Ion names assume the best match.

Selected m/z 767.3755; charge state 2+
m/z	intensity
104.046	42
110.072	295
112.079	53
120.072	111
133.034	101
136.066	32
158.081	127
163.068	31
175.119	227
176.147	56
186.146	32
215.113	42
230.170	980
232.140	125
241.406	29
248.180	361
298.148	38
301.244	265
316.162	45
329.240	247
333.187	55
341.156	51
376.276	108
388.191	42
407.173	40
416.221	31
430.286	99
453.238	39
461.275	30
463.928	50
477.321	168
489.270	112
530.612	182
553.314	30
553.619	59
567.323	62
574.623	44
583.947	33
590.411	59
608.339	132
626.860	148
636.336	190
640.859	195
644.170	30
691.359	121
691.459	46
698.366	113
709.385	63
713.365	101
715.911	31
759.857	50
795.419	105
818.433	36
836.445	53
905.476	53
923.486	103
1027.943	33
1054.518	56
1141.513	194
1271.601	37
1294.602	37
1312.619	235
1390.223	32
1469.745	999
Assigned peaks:
* 175.119 = y1+
* 215.113 = y2-NH3+
* 230.170 = tag ion
* 232.140 = y2+
* 301.244 = a1+
* 316.162 = y3-NH3+
* 329.240 = b1+
* 333.187 = y3+
* 407.173 = int(C[Carbamidomethyl]FV)
* 416.221 = y4-CH4SO+
* 461.275 = a2+
* 489.270 = b2+
* 608.339 = a3+
* 636.336 = b3+
* 818.433 = b5-H2O+
* 836.445 = b5+
* 905.476 = b6-H2O+
* 923.486 = b6+
* 1054.518 = b7+
* 1141.513 = y10-CH4SO+
Candidate: [TMT6plex]-VC[Carbamidomethyl]FVTSMM[Oxidation]TGR 70%; alternatively [TMT6plex]-VC[Carbamidomethyl]FVTSM[Oxidation]MTGR 25%
These differ only in where the modification sits.
Protein match: Retrotransposon-derived protein PEG10 (PEG10, Q86TG7) | Neutral mass: 1532.736 Da

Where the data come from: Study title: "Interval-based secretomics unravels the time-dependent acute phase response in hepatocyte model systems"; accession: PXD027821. The biological material was derived from Homo sapiens. The study measures time-resolved protein secretion of the hepatocyte cell lines HepG2 and HepaRG after acute-phase stimulation with IL1b or IL6, using short serum-free collection windows over several days. It also tests ADAM and matrix metalloprotease inhibitors, such as TAPI-0, for their effect on cell surface shedding. Samples were multiplexed with TMT labels. Conditions of this sample: material: secretome (cell culture supernatant). The proteins underwent trypsin digestion. What were the spectra measured on? Q Exactive.